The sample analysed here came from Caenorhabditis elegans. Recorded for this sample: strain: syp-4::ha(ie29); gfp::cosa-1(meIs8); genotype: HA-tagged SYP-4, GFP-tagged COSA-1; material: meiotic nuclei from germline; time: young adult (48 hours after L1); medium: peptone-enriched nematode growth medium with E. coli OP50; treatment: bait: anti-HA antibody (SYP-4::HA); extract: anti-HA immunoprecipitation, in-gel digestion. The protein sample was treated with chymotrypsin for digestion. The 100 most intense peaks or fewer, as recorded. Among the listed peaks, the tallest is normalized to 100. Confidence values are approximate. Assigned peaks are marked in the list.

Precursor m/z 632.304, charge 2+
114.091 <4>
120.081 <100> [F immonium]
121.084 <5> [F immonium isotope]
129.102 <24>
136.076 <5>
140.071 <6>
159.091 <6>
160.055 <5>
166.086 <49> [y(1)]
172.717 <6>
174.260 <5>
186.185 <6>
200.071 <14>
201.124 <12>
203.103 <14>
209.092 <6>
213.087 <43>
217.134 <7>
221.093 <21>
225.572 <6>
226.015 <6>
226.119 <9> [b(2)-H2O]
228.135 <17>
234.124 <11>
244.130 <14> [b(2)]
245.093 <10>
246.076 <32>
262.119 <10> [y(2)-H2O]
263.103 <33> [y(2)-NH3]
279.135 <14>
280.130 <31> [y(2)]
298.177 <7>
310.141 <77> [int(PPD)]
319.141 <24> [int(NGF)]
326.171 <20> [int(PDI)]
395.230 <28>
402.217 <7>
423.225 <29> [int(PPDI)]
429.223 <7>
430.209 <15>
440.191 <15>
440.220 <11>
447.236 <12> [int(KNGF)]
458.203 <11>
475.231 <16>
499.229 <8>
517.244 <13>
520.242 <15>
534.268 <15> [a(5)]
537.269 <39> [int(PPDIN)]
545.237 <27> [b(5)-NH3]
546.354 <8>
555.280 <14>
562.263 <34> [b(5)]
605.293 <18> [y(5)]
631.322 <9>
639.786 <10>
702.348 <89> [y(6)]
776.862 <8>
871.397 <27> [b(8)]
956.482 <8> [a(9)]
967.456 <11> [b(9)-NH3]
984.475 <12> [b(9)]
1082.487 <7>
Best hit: DKNGFPPDINF (prob. 99%)
Explained intensity: 59%
Cleavages seen: 6 of 10
Neutral mass: 1262.593 Da